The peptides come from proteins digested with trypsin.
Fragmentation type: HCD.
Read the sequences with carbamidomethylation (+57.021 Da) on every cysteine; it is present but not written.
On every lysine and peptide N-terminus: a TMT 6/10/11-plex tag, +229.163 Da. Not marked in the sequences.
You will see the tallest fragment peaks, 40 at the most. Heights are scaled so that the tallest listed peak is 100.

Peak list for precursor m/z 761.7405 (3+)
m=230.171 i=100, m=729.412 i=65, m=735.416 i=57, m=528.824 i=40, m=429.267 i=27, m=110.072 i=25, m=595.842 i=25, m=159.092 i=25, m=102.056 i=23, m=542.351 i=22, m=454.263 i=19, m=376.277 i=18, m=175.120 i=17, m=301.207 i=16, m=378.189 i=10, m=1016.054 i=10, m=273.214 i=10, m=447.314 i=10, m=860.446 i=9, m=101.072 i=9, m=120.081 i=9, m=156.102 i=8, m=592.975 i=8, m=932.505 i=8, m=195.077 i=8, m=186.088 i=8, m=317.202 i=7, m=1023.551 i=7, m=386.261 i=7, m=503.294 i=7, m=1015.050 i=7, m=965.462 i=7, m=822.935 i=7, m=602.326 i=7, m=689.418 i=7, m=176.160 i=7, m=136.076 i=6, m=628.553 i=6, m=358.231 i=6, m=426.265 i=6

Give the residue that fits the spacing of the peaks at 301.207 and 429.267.
The match is glutamine (Q): gap 128.060, residue mass 128.059.

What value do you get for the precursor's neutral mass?
2282.200 Da = 3 × (m/z − 1.00728).

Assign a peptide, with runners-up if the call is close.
{"AQLFENAGS[Phospho]PKPVSSGR": "99%"}

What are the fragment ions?
101.072 → immonium Q
102.056 → immonium E
120.081 → immonium F
175.120 → y1
230.171 → tag ion
273.214 → a1
301.207 → b1
429.267 → b2
528.824 → y8^2+
542.351 → b3
602.326 → y6
689.418 → b4
932.505 → b6

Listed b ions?
b1, b2, b3, b4 and b6.